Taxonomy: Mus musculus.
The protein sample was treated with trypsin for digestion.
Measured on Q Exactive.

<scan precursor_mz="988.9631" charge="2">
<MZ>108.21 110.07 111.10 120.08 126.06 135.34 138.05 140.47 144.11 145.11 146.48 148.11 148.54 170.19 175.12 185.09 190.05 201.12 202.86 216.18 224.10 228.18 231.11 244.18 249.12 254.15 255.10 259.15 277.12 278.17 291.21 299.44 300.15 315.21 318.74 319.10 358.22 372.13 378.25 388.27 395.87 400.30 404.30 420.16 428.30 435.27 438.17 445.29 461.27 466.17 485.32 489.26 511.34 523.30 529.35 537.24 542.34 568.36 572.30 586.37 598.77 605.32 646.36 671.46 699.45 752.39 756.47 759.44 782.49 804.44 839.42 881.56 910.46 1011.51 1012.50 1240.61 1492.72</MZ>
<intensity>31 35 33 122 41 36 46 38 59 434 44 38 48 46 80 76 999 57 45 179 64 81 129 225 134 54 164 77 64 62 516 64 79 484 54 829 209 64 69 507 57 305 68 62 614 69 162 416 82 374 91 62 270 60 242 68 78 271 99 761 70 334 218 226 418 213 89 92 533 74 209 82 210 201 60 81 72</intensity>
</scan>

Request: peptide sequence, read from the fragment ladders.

The neutral mass calculated from the precursor m/z 988.9631 and charge 2+ is 1975.912 Da.

The y ions, taken from the C-terminus, build up from water plus a proton (19.018):
y1 291.21: +272.19 = K(+144.10)
y2 388.27: +97.06 = P
y3 445.29: +57.02 = G
y4 605.32: +160.03 = C(+57.02)
y5 752.39: +147.07 = F
y6 839.42: +87.03 = S
y7 910.46: +71.04 = A
y8 1011.51: +101.05 = T
y10 1240.61: +229.10 = a gap consistent with Q + T
Gap from the last y ion to MH+: 736.31 = an unread stretch

Start at 1.007 (a proton) and follow the b series from the N-terminus:
b1 190.05: +189.04 = M(+15.99) with the terminal +42.01
b2 319.10: +129.05 = E
b3 466.17: +147.07 = F

Given the precursor mass, the b ion at 466.17 and the y ion at 1240.61 break bonds that are 271.15 apart: a gap consistent with D + R

Together the steps give [+42.0106]-M[+15.9949]EF[271.15][229.10]TASFC[+57.0215]GPK[+144.1021], with each open stretch written as its mass.

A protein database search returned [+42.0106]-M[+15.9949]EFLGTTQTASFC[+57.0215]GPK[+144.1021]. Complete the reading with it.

LGT accounts for the 271.15 gap (calc. 271.153).
TQ accounts for the 229.10 gap (calc. 229.106).
Its calculated mass is 1975.914 Da, and the precursor gives 1975.912.

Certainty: confident
Annotated peaks: 291.21 y1, 388.27 y2, 445.29 y3, 605.32 y4, 752.39 y5, 839.42 y6, 910.46 y7, 1011.51 y8, 1240.61 y10, 190.05 b1, 319.10 b2, 466.17 b3, 255.10 b2-64, 438.17 a3, 120.08 F immonium, 145.11 cleaved tag